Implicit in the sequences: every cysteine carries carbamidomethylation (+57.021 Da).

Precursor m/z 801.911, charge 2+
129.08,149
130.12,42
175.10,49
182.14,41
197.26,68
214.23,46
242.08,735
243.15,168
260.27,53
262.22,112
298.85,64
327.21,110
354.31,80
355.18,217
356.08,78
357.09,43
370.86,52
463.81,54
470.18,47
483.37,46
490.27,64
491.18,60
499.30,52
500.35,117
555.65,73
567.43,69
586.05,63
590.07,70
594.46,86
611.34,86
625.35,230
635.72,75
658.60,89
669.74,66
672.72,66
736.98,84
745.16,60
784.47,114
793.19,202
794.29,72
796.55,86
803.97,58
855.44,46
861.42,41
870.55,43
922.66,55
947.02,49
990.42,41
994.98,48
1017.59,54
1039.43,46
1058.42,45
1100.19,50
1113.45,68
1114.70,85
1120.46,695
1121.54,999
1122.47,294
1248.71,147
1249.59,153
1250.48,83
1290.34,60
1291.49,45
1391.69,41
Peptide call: [Acetyl]-AQIKPTMSVDVESR, 99%
Modifications: acetylation on the N-terminus | Theoretical neutral mass: 1601.8083 Da | Explained intensity: 35% | From protein: Cation/H+ exchanger protein 1 (cax1, Q5RH62) | Precursor neutral mass: 1601.807 Da | Residues whose order the peaks leave open: A1-Q2, P5-D10, V11-E12
Peak assignments:
129.08,149 ?
130.12,42 ?
175.10,49 y_1
182.14,41 ?
197.26,68 ?
214.23,46 a_2
242.08,735 b_2
243.15,168 ?
260.27,53 ?
262.22,112 y_2
298.85,64 ?
327.21,110 a_3
354.31,80 ?
355.18,217 b_3
356.08,78 ?
357.09,43 ?
370.86,52 ?
463.81,54 ?
470.18,47 ?
483.37,46 b_4
490.27,64 y_4
491.18,60 ?
499.30,52 ?
500.35,117 ?
555.65,73 ?
567.43,69 ?
586.05,63 ?
590.07,70 ?
594.46,86 ?
611.34,86 ?
625.35,230 ?
635.72,75 ?
658.60,89 ?
669.74,66 ?
672.72,66 ?
736.98,84 ?
745.16,60 ?
784.47,114 a_7
793.19,202 prec-H2O++
794.29,72 ?
796.55,86 ?
803.97,58 ?
855.44,46 ?
861.42,41 ?
870.55,43 ?
922.66,55 ?
947.02,49 ?
990.42,41 ?
994.98,48 ?
1017.59,54 ?
1039.43,46 ?
1058.42,45 ?
1100.19,50 ?
1113.45,68 b_10
1114.70,85 ?
1120.46,695 y_10
1121.54,999 ?
1122.47,294 ?
1248.71,147 y_11
1249.59,153 ?
1250.48,83 ?
1290.34,60 ?
1291.49,45 ?
1391.69,41 ?

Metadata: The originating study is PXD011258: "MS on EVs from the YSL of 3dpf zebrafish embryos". organism=Danio rerio. Sample details: material: extracellular vesicles. Peptides were generated by digestion with trypsin. Spectra were acquired by HCD fragmentation; the instrument was LTQ Orbitrap. Low-resolution MS/MS; allow 0.5 m/z on fragment masses.